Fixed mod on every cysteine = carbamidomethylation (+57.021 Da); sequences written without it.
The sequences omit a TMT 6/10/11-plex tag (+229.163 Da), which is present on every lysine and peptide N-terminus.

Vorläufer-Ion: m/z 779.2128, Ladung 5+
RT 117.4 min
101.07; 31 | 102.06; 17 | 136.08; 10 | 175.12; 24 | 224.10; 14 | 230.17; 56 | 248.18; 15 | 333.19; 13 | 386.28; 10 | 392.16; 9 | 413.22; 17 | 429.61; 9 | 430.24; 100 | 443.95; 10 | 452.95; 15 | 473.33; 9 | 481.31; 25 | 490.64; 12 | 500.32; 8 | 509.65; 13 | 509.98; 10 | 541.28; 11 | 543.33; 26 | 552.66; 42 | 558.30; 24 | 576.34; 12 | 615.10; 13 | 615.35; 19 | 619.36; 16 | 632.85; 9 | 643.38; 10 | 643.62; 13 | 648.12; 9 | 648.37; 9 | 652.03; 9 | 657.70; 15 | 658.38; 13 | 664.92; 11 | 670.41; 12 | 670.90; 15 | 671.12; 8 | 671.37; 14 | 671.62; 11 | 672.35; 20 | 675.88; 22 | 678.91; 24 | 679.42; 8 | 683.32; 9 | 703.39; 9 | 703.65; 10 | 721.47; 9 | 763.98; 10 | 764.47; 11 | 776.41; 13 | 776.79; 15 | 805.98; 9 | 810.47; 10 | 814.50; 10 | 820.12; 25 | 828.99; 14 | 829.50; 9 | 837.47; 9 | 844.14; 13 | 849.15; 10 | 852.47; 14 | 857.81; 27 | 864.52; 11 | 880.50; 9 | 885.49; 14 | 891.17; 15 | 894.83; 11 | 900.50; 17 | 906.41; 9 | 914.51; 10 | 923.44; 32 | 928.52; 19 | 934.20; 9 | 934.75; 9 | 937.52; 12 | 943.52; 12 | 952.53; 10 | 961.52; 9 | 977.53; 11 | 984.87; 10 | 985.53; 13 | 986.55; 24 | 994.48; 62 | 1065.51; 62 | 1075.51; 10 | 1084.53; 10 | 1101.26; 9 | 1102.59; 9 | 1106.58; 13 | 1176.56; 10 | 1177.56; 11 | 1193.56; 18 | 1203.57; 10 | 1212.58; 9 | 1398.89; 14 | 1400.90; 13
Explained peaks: no ion series assigned
Candidate peptides: no reliable match
Measured neutral mass: 3891.028 Da

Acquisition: Material from Mus musculus was analysed. The study asks how a stem-loop in the 5' UTR of mouse Hoxa9 mRNA recruits ribosomes through rRNA expansion segment ES9S. RNA-protein complexes were pulled down with 4xS1m-aptamer fusion RNAs (Hoxa9 elements P3 and P4 in C3H/10T1/2 cell lysate; Hoxa9 IRES180 and an unrelated viral IRES in E11.5 embryo lysate) against an aptamer-only control, and quantified by TMT 6plex. Sample conditions: strain: C3H/10T1/2; material: cell lysate; extract: 4xS1m aptamer RNA pulldown, RNase A eluate. enzyme=trypsin. The instrument was LTQ Orbitrap Elite, and the fragmentation method was HCD.